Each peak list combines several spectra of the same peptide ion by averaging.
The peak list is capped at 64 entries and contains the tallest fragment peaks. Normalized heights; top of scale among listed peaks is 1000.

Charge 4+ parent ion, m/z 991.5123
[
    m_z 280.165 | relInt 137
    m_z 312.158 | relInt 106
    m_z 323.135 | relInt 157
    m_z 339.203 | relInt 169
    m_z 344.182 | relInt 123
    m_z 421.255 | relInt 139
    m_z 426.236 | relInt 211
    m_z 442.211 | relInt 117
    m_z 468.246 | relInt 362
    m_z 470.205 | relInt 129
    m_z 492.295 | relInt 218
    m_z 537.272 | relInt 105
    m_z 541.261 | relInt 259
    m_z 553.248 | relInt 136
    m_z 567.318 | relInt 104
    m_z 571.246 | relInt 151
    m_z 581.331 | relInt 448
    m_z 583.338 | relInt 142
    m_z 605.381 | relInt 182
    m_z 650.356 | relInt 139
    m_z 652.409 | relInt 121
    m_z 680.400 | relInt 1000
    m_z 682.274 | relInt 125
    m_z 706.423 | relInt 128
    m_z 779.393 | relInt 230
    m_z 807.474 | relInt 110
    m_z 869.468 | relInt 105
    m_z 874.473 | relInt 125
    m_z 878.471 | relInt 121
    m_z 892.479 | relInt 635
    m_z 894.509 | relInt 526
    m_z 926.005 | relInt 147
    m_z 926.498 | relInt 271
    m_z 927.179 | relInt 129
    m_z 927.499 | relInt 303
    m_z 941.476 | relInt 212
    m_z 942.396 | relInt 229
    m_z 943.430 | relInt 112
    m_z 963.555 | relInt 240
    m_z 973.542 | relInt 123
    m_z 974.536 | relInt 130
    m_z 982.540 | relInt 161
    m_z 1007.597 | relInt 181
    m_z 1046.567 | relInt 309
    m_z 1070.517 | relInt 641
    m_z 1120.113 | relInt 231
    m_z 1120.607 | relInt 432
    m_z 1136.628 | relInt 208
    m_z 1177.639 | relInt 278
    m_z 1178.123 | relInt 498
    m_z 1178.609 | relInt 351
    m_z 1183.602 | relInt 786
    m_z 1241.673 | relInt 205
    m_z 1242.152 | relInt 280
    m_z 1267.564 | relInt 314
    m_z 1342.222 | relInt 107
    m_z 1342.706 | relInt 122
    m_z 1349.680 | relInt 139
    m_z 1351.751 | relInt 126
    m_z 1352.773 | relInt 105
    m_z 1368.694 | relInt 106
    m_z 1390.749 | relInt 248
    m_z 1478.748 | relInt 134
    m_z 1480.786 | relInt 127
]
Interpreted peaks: 421.26 -> y3 +FVR, 492.30 -> y4 +A, 605.38 -> y5 +I, 706.42 -> y6 +T, 807.47 -> y7 +T, 894.51 -> y8 +S, 1007.60 -> y9 +I, 1136.63 -> y10 +E, 1351.75 -> y12 +SK, 869.47 -> y15²⁺ +EEQ, 926.01 -> y16²⁺ +L, 982.54 -> y17²⁺ +L, 1046.57 -> y19²⁺ +GA, 1120.11 -> y20²⁺ +F, 1177.64 -> y21²⁺ +D, 1242.15 -> y22²⁺ +Q(deam), 1342.22 -> y24²⁺ +SL, 1390.75 -> y25²⁺ +P, 927.50 -> y25³⁺, 323.14 -> b3 +Q(pyro)PN, 470.21 -> b4 +F, 571.25 -> b5 +T, 941.48 -> b8 +EKL, 1070.52 -> b9 +E, 1183.60 -> b10 +L, 1480.79 -> b13 +PSL, 1178.12 -> b21²⁺, 1478.75 -> b26²⁺, 973.54 -> y17-H2O²⁺, 553.25 -> b5-H2O, 682.27 -> b6-H2O, 1349.68 -> b12-H2O, 442.21 -> a4, 926.50 -> y16²⁺ M+1, 1120.61 -> y20²⁺ M+1, 1178.61 -> b21²⁺ M+1, 1342.71 -> y24²⁺ M+1, 1352.77 -> y12 M+1
Call: Q(pyro)PNFTEKLELPSLQ(deam)DFGALLEEQSKEISTTIAFVR
Certainty: secure, 98%
Modifications: cyclisation to pyroglutamate on Q1 and deamidation on Q14
Calculated mass: 3962.0201 Da
Bonds covered: 24 of 34
Organism: Escherichia coli

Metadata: The biological source of the sample is Escherichia coli. Acquired with HCD fragmentation.